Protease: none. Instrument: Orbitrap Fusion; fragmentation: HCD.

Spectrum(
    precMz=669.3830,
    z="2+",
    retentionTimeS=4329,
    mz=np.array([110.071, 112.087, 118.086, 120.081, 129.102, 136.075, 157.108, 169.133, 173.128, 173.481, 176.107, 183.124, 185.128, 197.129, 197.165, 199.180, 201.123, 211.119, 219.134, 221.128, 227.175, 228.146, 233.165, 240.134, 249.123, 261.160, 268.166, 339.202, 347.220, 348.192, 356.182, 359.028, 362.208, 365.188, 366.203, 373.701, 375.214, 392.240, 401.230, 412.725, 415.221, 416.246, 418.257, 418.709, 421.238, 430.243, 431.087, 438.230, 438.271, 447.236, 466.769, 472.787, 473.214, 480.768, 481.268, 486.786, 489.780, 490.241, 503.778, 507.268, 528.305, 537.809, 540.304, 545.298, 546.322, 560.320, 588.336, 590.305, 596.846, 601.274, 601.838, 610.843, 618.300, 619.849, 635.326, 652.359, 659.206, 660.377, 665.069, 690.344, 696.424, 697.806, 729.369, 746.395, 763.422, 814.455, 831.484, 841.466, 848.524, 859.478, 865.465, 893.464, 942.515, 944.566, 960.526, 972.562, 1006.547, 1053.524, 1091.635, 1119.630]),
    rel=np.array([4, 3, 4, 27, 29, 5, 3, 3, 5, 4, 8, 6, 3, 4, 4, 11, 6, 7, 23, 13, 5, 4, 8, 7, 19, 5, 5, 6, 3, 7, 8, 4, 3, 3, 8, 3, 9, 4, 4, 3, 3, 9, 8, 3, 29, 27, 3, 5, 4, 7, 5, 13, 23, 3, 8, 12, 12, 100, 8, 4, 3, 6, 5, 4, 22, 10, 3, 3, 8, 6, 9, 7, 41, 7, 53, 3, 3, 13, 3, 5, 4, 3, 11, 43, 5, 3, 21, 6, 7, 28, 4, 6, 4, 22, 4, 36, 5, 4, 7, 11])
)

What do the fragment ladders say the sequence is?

With a charge of 2+, the precursor at m/z 669.3830 amounts to 1336.751 Da as a neutral molecule.

Beginning at water plus a proton (19.018), read the y ions from the C-terminus:
y1 118.086: +99.068 = V
y2 219.134: +101.048 = T
y3 366.203: +147.069 = F
y ion 848.524: +482.321 = residues left unassigned
Going from the last y ion to the whole peptide (MH+): 489.23 = residues left unassigned

b ladder, starting at 1.007 for a proton, read from the N-terminus:
b2 228.146: +227.139 = possibly A + R, or L/I + N, or Q + V (order not shown)
b3 375.214: +147.068 = F
b4 490.241: +115.027 = D
b5 618.300: +128.059 = Q
b6 746.395: +128.095 = K
b7 859.478: +113.083 = L/I
b8 972.562: +113.084 = L/I
b9 1119.630: +147.068 = F
End of the b ladder to MH+ - H2O: 200.12 = possibly L/I + S, or T + V (order not shown)

What the steps support is <227.139>FDQKLLFTV; they leave the rest open. I and L are not distinguished.

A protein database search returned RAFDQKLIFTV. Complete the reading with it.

RA accounts for the 227.139 gap (calc. 227.138).
Calculated mass 1336.750 Da; observed 1336.751 Da.

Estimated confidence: confident
Peak identities: 118.086 = y1, 219.134 = y2, 366.203 = y3, 848.524 = y7, 228.146 = b2, 375.214 = b3, 490.241 = b4, 618.300 = b5, 746.395 = b6, 373.701 = b6 2+, 859.478 = b7, 430.243 = b7 2+, 972.562 = b8, 486.786 = b8 2+, 1119.630 = b9, 560.320 = b9 2+, 610.843 = b10 2+, 201.123 = y2-H2O, 348.192 = y3-H2O, 211.119 = b2-NH3, 473.214 = b4-NH3, 601.274 = b5-NH3, 729.369 = b6-NH3, 365.188 = b6-NH3 2+, 841.466 = b7-H2O, 421.238 = b7-H2O 2+, 601.838 = b10-H2O 2+, 347.220 = a3, 590.305 = a5, 831.484 = a7, 944.566 = a8, 1091.635 = a9, 660.377 = precursor-H2O 2+, 199.180 = int LI-CO, 221.128 = int FT-CO, 227.175 = int LI, 233.165 = int IF-CO, 249.123 = int FT, 261.160 = int IF, 362.208 = int IFT, 112.087 = R-NH3 immonium, 120.081 = F immonium